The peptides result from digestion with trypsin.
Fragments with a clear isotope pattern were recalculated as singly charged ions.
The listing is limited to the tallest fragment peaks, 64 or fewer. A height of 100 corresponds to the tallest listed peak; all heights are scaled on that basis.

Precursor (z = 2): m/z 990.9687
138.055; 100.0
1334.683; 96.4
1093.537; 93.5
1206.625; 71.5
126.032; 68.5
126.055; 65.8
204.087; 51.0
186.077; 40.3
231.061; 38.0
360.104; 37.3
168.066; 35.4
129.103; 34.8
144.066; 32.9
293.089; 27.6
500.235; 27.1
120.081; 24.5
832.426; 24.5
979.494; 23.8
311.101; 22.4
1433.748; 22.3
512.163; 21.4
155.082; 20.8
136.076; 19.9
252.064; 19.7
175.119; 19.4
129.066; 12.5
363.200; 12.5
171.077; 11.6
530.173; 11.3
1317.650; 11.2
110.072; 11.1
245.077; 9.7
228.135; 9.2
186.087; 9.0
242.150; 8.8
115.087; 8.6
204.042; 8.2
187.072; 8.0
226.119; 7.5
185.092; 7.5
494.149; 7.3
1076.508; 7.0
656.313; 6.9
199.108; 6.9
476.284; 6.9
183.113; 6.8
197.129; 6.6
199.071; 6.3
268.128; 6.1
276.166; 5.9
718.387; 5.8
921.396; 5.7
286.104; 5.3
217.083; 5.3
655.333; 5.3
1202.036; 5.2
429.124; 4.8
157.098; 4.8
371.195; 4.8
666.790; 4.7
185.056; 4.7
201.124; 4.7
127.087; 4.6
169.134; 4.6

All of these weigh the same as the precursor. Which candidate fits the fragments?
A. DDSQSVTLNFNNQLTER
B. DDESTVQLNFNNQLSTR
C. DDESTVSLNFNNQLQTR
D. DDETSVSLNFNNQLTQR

B.

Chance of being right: 0.99
Explained peaks: imm. F = 120.081 | y1 = 175.119 | b2 = 231.061 | y2 = 276.166 | b3 = 360.104 | y3 = 363.200 | b4-H2O = 429.124 | y4 = 476.284 | b5-H2O = 530.173 | y6 = 718.387 | y7 = 832.426 | y8 = 979.494 | y9-NH3 = 1076.508 | y9 = 1093.537 | y10 = 1206.625 | y11-NH3 = 1317.650 | y11 = 1334.683 | y12 = 1433.748